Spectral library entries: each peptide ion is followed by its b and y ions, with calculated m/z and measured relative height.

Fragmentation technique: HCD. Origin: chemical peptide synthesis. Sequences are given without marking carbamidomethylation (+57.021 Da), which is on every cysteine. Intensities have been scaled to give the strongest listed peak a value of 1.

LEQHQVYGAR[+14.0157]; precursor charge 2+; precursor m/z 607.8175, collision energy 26
mz 478.235, abundance 1.000, id b8++
mz 707.383, abundance 0.950, id y6
mz 486.754, abundance 0.870, id y8++
mz 422.725, abundance 0.850, id y7++
mz 844.442, abundance 0.770, id y7
mz 480.257, abundance 0.750, id y4
mz 579.325, abundance 0.680, id y5
mz 551.275, abundance 0.430, id y9++
mz 636.310, abundance 0.390, id b5
mz 508.251, abundance 0.310, id b4
mz 735.378, abundance 0.300, id b6
mz 972.501, abundance 0.250, id y8
mz 317.193, abundance 0.240, id y3
mz 243.134, abundance 0.220, id b2
mz 371.193, abundance 0.210, id b3
mz 189.135, abundance 0.140, id y1
mz 898.442, abundance 0.120, id b7
mz 1026.500, abundance 0.080, id b9
mz 955.463, abundance 0.050, id b8
mz 260.172, abundance 0.020, id y2

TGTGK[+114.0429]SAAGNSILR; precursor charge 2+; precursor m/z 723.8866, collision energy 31
mz 888.490, abundance 1.000, id y9
mz 730.421, abundance 0.370, id y7
mz 801.458, abundance 0.370, id y8
mz 659.383, abundance 0.320, id y6
mz 559.283, abundance 0.200, id b5
mz 644.852, abundance 0.130, id y12++
mz 594.328, abundance 0.120, id y11++
mz 1187.649, abundance 0.110, id y11
mz 175.119, abundance 0.090, id y1
mz 565.817, abundance 0.090, id y10++
mz 1130.628, abundance 0.070, id y10
mz 288.203, abundance 0.060, id y2
mz 488.319, abundance 0.060, id y4
mz 646.315, abundance 0.060, id b6
mz 602.362, abundance 0.050, id y5
mz 673.363, abundance 0.050, id y13++
mz 717.353, abundance 0.050, id b7
mz 788.390, abundance 0.050, id b8
mz 159.076, abundance 0.040, id b2
mz 260.124, abundance 0.030, id b3
mz 401.287, abundance 0.030, id y3
mz 317.146, abundance 0.010, id b4
mz 959.454, abundance 0.010, id b10
mz 1272.654, abundance 0.010, id b13

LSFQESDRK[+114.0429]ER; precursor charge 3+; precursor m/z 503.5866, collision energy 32
mz 698.334, abundance 1.000, id y10++
mz 654.818, abundance 0.620, id y9++
mz 581.284, abundance 0.180, id y8++
mz 517.255, abundance 0.120, id y7++
mz 351.704, abundance 0.090, id y4++
mz 452.733, abundance 0.060, id y6++
mz 201.123, abundance 0.050, id b2
mz 175.119, abundance 0.040, id y1
mz 546.299, abundance 0.010, id y3
mz 702.401, abundance 0.010, id y4

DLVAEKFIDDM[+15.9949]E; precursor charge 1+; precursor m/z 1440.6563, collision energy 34
mz 803.430, abundance 1.000, id b7
mz 328.187, abundance 0.680, id b3
mz 399.224, abundance 0.490, id b4
mz 528.266, abundance 0.480, id b5
mz 229.118, abundance 0.370, id b2
mz 916.514, abundance 0.330, id b8
mz 1031.541, abundance 0.190, id b9
mz 913.397, abundance 0.180, id y7
mz 656.361, abundance 0.140, id b6
mz 1146.568, abundance 0.110, id b10
mz 1042.440, abundance 0.060, id y8
mz 1113.477, abundance 0.060, id y9
mz 295.096, abundance 0.050, id y2
mz 638.234, abundance 0.050, id y5
mz 525.150, abundance 0.040, id y4
mz 410.123, abundance 0.030, id y3
mz 785.302, abundance 0.030, id y6
mz 1212.545, abundance 0.020, id y10
mz 1293.603, abundance 0.010, id b11